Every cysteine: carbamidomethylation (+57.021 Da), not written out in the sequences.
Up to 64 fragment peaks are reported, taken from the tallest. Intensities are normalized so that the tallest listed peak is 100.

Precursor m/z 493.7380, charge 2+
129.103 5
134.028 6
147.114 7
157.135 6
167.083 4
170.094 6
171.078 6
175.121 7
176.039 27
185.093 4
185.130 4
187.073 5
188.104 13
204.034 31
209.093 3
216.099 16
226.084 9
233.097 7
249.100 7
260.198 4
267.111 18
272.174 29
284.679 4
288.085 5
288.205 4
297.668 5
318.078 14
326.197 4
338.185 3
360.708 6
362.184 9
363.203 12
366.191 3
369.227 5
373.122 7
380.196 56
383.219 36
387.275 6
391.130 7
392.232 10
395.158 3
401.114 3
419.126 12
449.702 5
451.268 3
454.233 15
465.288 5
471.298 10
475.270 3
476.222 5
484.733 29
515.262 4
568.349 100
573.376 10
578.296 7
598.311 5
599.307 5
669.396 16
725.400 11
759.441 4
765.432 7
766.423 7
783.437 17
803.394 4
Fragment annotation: y1 (147.114); y2 (260.198); y4 (471.298); y5 (568.349); y5++ (284.679); y6 (669.396); y7 (783.437); y1-H2O (129.103); y6-H2O++ (326.197); y7-H2O (765.432); y7-NH3 (766.423); y7-H2O++ (383.219); precursor-H2O++ (484.733)
Possible identities:
1. (carb)-CNTPPNLK	90%
PTMs: carbamylation on the N-terminus | Theoretical neutral mass: 985.4651 Da | Precursor error: -3.7 ppm | Explained intensity: 35% | Bonds covered: 6 of 7 | Protein's organism: Homo sapiens

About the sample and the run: Species: Homo sapiens. Peptides were produced with trypsin as the protease. Fragmentation used: HCD.